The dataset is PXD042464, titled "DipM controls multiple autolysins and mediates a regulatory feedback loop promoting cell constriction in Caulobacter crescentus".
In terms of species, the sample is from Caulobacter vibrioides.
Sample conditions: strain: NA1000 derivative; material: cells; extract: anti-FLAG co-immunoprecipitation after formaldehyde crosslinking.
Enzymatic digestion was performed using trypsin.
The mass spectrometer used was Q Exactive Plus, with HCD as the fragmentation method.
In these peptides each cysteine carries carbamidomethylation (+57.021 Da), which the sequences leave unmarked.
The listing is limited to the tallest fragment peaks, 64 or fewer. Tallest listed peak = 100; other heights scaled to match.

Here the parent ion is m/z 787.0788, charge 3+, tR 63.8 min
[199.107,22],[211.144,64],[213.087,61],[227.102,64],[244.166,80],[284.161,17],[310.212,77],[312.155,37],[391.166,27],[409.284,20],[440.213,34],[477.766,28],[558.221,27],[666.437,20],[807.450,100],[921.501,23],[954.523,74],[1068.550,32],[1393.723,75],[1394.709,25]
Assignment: MDPDVPLVVPEVNPEAVNSIPK
ID confidence: low, 60%
Neutral mass: 2358.215 Da
Explained peaks: 244.17 -> y2; 954.52 -> y9; 477.77 -> y9^2+; 1068.55 -> y10; 1393.72 -> y13; 558.22 -> b5; 310.21 -> VPL internal; 312.16 -> PDV internal; 440.21 -> PEVN internal